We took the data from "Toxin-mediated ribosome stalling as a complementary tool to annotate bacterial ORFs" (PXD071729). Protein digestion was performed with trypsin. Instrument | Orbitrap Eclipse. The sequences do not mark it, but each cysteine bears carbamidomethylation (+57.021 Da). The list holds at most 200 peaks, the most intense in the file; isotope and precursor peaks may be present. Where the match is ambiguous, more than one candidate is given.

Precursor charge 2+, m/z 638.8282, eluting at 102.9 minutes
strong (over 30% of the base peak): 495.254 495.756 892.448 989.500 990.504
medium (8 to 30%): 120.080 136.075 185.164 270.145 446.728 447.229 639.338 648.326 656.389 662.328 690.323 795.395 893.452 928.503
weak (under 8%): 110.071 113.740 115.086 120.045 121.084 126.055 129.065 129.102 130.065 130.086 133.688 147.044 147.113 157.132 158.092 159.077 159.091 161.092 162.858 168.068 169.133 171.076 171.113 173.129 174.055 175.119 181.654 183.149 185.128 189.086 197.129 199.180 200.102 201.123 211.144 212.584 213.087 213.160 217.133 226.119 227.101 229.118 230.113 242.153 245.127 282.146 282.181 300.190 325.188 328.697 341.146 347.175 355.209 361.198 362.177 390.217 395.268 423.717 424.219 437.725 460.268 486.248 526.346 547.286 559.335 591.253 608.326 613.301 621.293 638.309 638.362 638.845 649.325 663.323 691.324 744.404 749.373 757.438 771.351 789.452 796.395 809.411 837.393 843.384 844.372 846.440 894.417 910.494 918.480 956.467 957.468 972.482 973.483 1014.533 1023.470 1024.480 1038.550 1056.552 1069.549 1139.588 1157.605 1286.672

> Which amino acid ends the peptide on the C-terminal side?
The residue is arginine (R).

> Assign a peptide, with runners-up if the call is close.
TSVPPFTWWR
Assignment confidence: confident

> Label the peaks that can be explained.
175.12 -> y1; 361.20 -> y2; 648.33 -> y4; 795.40 -> y5; 892.45 -> y6; 446.73 -> y6++; 989.50 -> y7; 495.25 -> y7++; 189.09 -> b2; 158.09 -> y1-NH3; 437.73 -> y6-H2O++; 972.48 -> y7-NH3; 486.25 -> y7-H2O++; 171.08 -> b2-H2O; 270.15 -> b3-H2O; 161.09 -> a2; 169.13 -> VP-CO internal; 197.13 -> VP internal; 217.13 -> PF-CO internal; 245.13 -> PF internal; 120.08 -> immonium F; 159.09 -> immonium W; 121.08 -> immonium F isotope; 447.23 -> y6++ isotope; 495.76 -> y7++ isotope; 649.33 -> y4 isotope; 796.40 -> y5 isotope; 893.45 -> y6 isotope; 973.48 -> y7-NH3 isotope; 990.50 -> y7 isotope
Probable co-eluting peptide: DRDGFVFGEAGALM(+15.99)LIETEEHAK (4+, m/z 638.56): 147.11 -> y1; 355.21 -> y3; 591.25 -> b5; 690.32 -> b6; 837.39 -> b7; 843.38 -> y7; 894.42 -> b8; 956.47 -> y8; 1069.55 -> y9